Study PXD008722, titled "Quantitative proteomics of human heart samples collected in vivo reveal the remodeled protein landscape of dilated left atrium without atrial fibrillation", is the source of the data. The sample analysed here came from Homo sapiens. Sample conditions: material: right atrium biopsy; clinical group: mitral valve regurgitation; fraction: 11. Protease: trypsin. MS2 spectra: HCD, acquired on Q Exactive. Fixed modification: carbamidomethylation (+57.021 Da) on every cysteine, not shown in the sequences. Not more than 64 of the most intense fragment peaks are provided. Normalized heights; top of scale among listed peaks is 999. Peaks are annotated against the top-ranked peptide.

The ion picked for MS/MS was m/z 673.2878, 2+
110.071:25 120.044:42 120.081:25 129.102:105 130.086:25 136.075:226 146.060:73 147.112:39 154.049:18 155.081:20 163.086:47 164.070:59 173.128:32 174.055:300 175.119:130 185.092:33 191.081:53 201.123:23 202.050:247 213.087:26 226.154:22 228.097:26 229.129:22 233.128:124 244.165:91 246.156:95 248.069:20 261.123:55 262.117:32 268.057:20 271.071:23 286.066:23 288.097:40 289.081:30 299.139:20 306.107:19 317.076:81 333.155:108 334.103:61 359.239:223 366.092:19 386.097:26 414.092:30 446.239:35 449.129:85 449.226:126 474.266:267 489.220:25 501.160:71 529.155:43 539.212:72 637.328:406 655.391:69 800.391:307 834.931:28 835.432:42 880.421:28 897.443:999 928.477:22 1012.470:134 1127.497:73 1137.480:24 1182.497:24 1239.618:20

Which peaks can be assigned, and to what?
136.08 is immonium Y; 175.12 is y(1); 185.09 is int(DP-CO); 191.08 is a(1); 213.09 is int(DP); 229.13 is y(2)-NH3; 233.13 is int(PY-CO); 246.16 is y(2); 261.12 is int(PY); 306.11 is a(2); 334.10 is b(2); 359.24 is y(3); 449.13 is b(3); 449.23 is y(7)++; 474.27 is y(4); 539.21 is int(DPYY); 637.33 is y(5); 800.39 is y(6); 880.42 is y(7)-NH3; 897.44 is y(7); 1012.47 is y(8); 1127.50 is y(9)

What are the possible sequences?
W(diox)DDPYYDIAR, 0.90

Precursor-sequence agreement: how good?
Calc. m/z 673.2884, error -0.9 ppm.

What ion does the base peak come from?
The ion at m/z 897.443 is y(7), corresponding to the last 7 residues (PYYDIAR), charge 1+.

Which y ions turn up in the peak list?
y1, y2, y3, y4, y5, y6, y7, y8 and y9.